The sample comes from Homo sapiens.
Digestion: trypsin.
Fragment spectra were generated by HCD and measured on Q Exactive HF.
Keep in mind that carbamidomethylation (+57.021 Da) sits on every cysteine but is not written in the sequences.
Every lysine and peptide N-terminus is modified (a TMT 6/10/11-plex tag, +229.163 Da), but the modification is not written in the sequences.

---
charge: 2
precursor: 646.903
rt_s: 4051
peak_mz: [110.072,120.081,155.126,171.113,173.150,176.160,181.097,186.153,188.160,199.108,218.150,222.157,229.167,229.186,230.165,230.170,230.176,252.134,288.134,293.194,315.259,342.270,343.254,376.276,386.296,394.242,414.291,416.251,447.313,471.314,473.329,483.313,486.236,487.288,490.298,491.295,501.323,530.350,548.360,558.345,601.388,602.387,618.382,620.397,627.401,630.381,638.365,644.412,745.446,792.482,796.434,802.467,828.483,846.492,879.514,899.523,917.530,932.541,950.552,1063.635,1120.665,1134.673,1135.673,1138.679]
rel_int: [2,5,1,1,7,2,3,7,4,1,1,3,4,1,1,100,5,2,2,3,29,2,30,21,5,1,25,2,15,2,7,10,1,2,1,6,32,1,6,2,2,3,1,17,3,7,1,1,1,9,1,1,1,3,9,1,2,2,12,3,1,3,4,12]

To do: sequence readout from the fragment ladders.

The uncharged mass of the precursor at m/z 646.903 (2+) is 1291.791 Da.

y series, read from the C-terminus, beginning at water plus a proton (19.018):
y1 376.276: +357.258 = K(+229.16)
y2 447.313: +71.037 = A
y3 548.360: +101.047 = T
y5 792.482: +244.122 = a gap, perhaps F + P, or L/I + M
y6 879.514: +87.032 = S
y7 950.552: +71.038 = A
What remains between the final y ion and the whole peptide (MH+)? 342.25 = L/I with the terminal +229.16

Beginning at a proton (1.007), read the b ions from the N-terminus:
b1 343.254: +342.247 = L/I with the terminal +229.16
b2 414.291: +71.037 = A
b3 501.323: +87.032 = S
b5 745.446: +244.123 = a gap, perhaps F + P, or L/I + M
b6 846.492: +101.046 = T
b7 917.530: +71.038 = A
From: last b ion; to: whole peptide (MH+ - H2O); difference: 357.26 = K(+229.16)

Combined: LAS<gap 244.123>TAK. These steps give only the mass of each gap. I and L are not distinguished.

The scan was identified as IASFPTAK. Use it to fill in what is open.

The gap of 244.123 is FP, calculated 244.121.
Calculated mass 1291.791 Da; observed 1291.791 Da.

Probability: 0.99
Peak identities:
ion	m/z
immonium F	120.081
int PT-CO	171.113
int PT-H2O	181.097
int PT	199.108
intact tag	230.170
a1	315.259
b1	343.254
y1	376.276
a2	386.296
b2	414.291
y2	447.313
a3	473.329
b3-H2O	483.313
b3	501.323
y3-H2O	530.350
y3	548.360
y4-H2O	627.401
b4-H2O	630.381
b5	745.446
y5	792.482
b6-H2O	828.483
b6	846.492
y6	879.514
b7-H2O	899.523
b7	917.530
y7-H2O	932.541
y7	950.552